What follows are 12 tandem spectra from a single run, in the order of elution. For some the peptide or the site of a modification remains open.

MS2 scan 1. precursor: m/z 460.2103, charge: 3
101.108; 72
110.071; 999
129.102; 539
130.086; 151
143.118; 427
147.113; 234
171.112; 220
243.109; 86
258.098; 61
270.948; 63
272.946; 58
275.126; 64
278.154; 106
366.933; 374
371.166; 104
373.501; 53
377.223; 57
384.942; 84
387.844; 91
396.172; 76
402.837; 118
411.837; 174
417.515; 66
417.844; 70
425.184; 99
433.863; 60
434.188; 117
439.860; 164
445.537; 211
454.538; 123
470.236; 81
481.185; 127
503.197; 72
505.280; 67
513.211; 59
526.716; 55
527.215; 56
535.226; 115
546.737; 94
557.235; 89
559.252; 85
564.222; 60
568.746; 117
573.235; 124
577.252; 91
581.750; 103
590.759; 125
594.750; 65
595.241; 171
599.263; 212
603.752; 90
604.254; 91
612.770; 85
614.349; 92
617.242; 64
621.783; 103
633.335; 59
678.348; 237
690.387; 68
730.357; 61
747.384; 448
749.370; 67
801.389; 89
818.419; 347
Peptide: no reliable match
Neutral mass: 1377.609 Da
A peptide near this m/z would explain some peaks: VANQQVMK [z=2] - y1 at 147.11 | b2 at 171.11 | y2 at 278.15 | y3 at 377.22 | y4 at 505.28 | y5 at 633.34 | y6 at 747.38 | y7 at 818.42

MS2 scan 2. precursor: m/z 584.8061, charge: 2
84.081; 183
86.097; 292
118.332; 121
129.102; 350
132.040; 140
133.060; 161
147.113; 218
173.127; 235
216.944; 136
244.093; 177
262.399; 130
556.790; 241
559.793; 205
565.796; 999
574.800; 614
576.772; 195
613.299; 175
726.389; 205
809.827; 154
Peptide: KYQELM(+15.99)NVK
Estimated confidence: tentative, 60%
Neutral mass: 1167.598 Da
Peaks accounted for: Imm-K-NH3 at 84.08 | Imm-L/I at 86.10 | y1-H2O at 129.10 | y1 at 147.11

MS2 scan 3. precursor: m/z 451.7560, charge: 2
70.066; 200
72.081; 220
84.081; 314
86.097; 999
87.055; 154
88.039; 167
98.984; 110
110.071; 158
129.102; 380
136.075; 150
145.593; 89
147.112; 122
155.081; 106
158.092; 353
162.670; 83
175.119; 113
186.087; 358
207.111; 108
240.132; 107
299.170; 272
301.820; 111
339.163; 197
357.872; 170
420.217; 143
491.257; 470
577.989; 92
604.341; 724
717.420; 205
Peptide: no peptide assigned
Neutral mass: 901.497 Da

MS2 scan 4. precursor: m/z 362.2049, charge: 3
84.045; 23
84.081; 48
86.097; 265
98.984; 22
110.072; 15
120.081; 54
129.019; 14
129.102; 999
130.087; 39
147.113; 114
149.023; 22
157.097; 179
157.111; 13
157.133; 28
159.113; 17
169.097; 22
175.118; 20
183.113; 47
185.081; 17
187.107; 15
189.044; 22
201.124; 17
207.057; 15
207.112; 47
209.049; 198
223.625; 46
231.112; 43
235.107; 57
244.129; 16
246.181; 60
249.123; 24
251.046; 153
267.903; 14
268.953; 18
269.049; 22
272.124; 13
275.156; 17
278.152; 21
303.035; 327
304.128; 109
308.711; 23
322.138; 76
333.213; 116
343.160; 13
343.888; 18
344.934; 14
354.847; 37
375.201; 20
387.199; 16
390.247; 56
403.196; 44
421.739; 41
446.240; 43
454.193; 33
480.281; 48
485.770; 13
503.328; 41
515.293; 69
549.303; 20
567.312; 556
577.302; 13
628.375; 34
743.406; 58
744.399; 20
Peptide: no peptide assigned
Neutral mass: 1083.593 Da
A peptide near this m/z would explain some peaks: GVSFSVK [z=2] - y1 at 147.11 | b2 at 157.10 | b3 at 244.13 | y2 at 246.18 | y3 at 333.21 | y4 at 480.28 | y5 at 567.31 | b6 at 577.30

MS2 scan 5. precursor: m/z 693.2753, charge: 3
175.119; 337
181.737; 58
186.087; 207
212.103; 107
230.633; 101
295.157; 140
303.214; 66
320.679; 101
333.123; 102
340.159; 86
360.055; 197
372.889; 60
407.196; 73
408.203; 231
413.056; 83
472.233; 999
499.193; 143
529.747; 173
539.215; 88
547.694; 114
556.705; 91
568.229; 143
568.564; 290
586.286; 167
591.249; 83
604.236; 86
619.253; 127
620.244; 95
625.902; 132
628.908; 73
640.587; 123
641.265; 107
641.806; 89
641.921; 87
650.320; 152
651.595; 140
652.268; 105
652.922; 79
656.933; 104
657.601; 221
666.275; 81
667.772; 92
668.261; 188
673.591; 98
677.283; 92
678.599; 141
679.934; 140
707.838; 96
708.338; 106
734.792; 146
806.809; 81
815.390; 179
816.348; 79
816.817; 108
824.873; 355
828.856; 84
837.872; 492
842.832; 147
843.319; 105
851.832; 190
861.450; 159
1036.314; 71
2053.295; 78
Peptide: unknown
Neutral mass: 2076.804 Da

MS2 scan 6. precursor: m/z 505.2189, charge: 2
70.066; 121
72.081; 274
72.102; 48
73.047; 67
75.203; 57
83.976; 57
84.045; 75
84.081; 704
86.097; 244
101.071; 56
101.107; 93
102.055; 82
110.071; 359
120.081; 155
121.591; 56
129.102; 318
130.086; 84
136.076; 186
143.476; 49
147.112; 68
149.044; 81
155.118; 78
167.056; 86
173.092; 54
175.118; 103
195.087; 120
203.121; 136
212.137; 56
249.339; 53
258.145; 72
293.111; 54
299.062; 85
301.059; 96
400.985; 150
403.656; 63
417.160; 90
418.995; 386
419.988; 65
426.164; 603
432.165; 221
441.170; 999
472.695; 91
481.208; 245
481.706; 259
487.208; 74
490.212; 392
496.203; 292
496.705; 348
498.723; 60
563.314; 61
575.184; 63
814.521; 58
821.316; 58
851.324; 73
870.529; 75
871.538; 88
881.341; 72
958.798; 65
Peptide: none found
Neutral mass: 1008.423 Da

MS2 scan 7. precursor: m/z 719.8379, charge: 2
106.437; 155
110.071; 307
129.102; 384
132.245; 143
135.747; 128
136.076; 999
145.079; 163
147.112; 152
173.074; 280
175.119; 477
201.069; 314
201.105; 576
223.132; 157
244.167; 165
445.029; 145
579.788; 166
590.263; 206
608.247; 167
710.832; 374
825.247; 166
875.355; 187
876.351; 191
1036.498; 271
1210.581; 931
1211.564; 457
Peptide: none found
Neutral mass: 1437.661 Da

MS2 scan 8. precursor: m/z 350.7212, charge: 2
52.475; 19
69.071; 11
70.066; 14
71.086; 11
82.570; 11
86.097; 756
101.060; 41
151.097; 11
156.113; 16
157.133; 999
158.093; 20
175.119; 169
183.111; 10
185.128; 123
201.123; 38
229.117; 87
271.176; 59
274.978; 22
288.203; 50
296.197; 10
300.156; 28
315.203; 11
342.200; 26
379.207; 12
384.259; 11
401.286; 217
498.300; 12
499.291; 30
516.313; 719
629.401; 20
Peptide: not identified
Neutral mass: 699.428 Da

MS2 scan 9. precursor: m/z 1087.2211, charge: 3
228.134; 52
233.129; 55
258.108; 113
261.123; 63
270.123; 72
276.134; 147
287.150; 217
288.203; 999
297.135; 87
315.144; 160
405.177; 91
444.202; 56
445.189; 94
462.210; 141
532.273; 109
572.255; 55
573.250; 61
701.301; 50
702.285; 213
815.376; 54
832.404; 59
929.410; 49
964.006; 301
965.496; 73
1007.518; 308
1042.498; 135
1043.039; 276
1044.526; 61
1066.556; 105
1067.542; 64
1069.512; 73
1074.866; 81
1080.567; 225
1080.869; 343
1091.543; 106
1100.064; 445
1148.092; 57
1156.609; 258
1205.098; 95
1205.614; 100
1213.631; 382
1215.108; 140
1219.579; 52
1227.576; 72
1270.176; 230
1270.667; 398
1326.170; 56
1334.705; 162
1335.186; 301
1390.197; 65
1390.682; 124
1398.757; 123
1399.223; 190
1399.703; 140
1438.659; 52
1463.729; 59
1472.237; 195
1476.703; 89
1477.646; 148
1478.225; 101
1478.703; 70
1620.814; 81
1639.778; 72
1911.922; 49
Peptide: no confident match
Neutral mass: 3258.641 Da

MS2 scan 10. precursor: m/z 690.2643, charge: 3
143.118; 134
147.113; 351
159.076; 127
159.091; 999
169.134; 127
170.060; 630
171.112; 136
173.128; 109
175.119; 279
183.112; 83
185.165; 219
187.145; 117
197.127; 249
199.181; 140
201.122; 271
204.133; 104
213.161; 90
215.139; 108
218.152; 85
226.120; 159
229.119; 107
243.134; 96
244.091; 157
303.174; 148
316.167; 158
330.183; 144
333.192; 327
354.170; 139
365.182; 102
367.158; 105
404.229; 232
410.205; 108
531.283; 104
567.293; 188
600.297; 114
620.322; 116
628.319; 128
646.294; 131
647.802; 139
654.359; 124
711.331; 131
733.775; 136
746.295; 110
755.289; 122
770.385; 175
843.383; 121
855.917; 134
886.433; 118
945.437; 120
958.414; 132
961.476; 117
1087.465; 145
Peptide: not identified
Neutral mass: 2067.771 Da

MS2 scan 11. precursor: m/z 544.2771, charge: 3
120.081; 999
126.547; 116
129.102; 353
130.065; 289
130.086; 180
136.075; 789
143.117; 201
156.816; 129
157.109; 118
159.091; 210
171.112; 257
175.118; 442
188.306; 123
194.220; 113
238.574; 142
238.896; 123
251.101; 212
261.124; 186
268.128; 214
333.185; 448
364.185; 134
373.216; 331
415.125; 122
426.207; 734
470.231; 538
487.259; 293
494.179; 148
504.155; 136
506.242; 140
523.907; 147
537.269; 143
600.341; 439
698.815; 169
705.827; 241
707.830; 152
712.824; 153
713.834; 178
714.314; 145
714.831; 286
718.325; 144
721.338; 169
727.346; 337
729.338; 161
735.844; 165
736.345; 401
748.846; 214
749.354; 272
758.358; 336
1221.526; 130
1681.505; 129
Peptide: no peptide assigned
Neutral mass: 1629.809 Da

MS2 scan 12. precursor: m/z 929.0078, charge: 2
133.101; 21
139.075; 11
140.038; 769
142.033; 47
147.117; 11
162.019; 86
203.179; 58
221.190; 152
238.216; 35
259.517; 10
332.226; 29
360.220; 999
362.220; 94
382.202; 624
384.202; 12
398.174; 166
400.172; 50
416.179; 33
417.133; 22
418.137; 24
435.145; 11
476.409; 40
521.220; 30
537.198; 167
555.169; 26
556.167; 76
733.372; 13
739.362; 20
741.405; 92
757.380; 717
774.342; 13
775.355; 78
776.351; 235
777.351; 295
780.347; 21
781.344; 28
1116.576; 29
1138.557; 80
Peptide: unassigned
Neutral mass: 1856.001 Da

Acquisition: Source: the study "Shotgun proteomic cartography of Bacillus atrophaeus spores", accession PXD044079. Sample origin: Bacillus atrophaeus ATCC 9372. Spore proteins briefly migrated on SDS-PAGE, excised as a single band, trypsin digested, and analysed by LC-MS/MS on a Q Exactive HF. Digestion was done with trypsin. The instrument in this experiment was Q Exactive HF.